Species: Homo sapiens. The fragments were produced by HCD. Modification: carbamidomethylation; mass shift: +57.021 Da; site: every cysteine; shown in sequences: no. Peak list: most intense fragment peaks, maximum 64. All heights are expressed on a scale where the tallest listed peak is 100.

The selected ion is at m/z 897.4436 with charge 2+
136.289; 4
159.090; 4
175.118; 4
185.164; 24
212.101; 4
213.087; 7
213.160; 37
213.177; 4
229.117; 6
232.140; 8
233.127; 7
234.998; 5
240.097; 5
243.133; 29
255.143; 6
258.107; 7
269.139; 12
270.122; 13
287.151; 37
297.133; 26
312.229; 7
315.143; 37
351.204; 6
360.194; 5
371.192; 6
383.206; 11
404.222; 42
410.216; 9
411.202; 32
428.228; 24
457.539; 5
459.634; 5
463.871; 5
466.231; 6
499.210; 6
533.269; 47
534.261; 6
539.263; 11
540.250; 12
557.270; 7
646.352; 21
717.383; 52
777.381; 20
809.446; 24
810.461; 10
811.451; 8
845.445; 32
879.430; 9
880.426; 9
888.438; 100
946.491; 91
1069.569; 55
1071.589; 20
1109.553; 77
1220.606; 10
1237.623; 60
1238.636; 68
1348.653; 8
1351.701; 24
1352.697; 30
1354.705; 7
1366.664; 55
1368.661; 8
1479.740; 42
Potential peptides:
1. QWLEQYTQAIETAGR (0.99)
Modified residues: none; Precursor mass error: -1.0 ppm; Backbone bonds with an ion: 12 of 14; Protein match: Lymphocyte-specific protein 1 (LSP1, P33241); Protein positions: 229-243; Species: Homo sapiens; Neutral mass: 1792.873 Da; Residues the ladder does not order: Q1-W2, T12-A13
Peak labels:
imm. W 159.090
y1 175.118
y2 232.140
internal EQ-H2O 240.097
internal LE 243.133
internal EQ 258.107
a2 287.151
b2-H2O 297.133
b2 315.143
internal LEQ 371.192
y4 404.222
b3-H2O 410.216
b3-NH3 411.202
b3 428.228
y5 533.269
b4-H2O 539.263
b4-NH3 540.250
b4 557.270
y6 646.352
y7 717.383
y8 845.445
precursor-H2O++ 888.438
y9 946.491
y10 1109.553
y11 1237.623
y11 isotope 1238.636
y12-H2O 1348.653
y12 1366.664
y13 1479.740